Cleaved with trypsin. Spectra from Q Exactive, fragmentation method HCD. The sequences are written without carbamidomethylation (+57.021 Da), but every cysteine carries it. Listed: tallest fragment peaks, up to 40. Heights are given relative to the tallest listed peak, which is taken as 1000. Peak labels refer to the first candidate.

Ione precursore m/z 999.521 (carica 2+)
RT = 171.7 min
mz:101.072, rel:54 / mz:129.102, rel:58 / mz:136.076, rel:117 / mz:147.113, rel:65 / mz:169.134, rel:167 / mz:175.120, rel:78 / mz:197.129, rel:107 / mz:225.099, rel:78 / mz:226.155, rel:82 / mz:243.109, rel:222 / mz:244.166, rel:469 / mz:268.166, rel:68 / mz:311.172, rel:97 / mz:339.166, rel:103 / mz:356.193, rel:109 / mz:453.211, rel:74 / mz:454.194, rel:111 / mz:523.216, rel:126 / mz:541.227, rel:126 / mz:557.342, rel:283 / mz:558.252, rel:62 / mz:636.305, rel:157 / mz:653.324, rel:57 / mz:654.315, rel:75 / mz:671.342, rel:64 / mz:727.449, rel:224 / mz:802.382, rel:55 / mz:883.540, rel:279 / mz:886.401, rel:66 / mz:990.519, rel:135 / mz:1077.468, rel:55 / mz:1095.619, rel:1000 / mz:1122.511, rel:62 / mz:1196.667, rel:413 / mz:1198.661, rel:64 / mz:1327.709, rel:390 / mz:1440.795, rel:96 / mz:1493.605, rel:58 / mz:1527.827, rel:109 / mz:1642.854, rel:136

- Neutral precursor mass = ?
  In daltons, 1997.027, from (m/z − 1.00728) × 2.

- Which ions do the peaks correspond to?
  175.12 -> y1 +R | 557.34 -> y5 | 727.45 -> y7 +GL | 883.54 -> y9 +GV | 1095.62 -> y11 +PD | 1196.67 -> y12 +T | 1327.71 -> y13 +M | 1440.80 -> y14 +L | 1527.83 -> y15 +S | 1642.85 -> y16 +D | 243.11 -> b2 +QN | 356.19 -> b3 +I | 558.25 -> b5 +DS | 671.34 -> b6 +L | 802.38 -> b7 +M | 225.10 -> b2-H2O | 339.17 -> b3-NH3 | 453.21 -> b4-H2O | 454.19 -> b4-NH3 | 541.23 -> b5-NH3 | 653.32 -> b6-H2O | 654.32 -> b6-NH3 | 886.40 -> b8-NH3 | 101.07 -> a1 | 990.52 -> parent-H2O²⁺ | 268.17 -> internal-GLP

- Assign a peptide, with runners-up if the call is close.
  QNIDSLMTPDGVGLPTALR
ID confidence: 99%
Could also be: none in contention

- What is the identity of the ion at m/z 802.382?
  The ion b7 gives the peak at m/z 802.382; it corresponds to the first 7 residues (QNIDSLM), charge 1+.

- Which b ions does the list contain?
  b2, b3, b5, b6 and b7.

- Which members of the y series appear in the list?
  y1, y5, y7, y9, y11, y12, y13, y14, y15 and y16.

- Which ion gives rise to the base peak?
  m/z: 1095.619 | Ion: y11 | Description: the last 11 residues (PDGVGLPTALR), charge 1+